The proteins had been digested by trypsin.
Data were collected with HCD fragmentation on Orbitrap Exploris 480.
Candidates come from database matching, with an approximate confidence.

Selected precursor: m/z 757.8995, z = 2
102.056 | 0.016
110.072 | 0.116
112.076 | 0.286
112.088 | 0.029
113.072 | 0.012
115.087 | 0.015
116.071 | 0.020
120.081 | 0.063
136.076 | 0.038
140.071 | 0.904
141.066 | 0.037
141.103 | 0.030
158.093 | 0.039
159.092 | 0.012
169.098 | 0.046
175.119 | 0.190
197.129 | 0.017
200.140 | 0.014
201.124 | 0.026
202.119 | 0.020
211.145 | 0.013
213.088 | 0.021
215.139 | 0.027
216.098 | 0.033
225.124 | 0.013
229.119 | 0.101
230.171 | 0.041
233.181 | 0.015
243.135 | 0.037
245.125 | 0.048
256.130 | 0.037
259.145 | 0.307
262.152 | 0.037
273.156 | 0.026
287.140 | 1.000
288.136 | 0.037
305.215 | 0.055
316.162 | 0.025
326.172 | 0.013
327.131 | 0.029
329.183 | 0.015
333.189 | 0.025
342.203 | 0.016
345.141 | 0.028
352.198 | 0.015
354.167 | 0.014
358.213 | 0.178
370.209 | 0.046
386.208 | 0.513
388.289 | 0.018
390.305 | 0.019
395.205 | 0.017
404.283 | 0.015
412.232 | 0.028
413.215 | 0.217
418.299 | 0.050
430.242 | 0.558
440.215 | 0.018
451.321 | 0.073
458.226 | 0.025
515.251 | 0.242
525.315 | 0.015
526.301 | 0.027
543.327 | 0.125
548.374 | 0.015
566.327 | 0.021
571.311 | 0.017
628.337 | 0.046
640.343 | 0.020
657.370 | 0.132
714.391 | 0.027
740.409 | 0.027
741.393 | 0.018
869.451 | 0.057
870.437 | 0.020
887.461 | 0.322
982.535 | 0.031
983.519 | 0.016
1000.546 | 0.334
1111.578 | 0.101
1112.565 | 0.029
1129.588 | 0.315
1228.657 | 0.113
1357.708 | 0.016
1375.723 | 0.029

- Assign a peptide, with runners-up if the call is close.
  [Acetyl]-PFVELETNLPASR
Probability: 99%
Could also be: none

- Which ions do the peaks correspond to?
  175.12 -> y1; 262.15 -> y2; 333.19 -> y3; 430.24 -> y4; 543.33 -> y5; 657.37 -> y6; 887.46 -> y8; 1000.55 -> y9; 1129.59 -> y10; 1228.66 -> y11; 1375.72 -> y12; 140.07 -> b1; 287.14 -> b2; 386.21 -> b3; 515.25 -> b4; 628.34 -> b5; 158.09 -> y1-NH3; 245.13 -> y2-NH3; 316.16 -> y3-NH3; 412.23 -> y4-H2O; 413.22 -> y4-NH3; 525.32 -> y5-H2O; 526.30 -> y5-NH3; 640.34 -> y6-NH3; 740.41 -> y7-H2O; 741.39 -> y7-NH3; 869.45 -> y8-H2O; 870.44 -> y8-NH3; 982.54 -> y9-H2O; 983.52 -> y9-NH3; 1111.58 -> y10-H2O; 1112.57 -> y10-NH3; 1357.71 -> y12-H2O; 112.08 -> a1; 259.15 -> a2; 358.21 -> a3; 141.10 -> internal PA-CO; 169.10 -> internal PA; 201.12 -> internal VE-CO; 211.15 -> internal LP; 215.14 -> internal EL-CO; 216.10 -> internal TN; 225.12 -> internal EL-H2O; 229.12 -> internal VE; 243.14 -> internal EL; 256.13 -> internal PAS; 327.13 -> internal ETN-H2O; 329.18 -> internal TNL; 342.20 -> internal VEL; 345.14 -> internal ETN; 458.23 -> internal LETN; 102.06 -> immonium E; 112.09 -> immonium R-NH3; 120.08 -> immonium F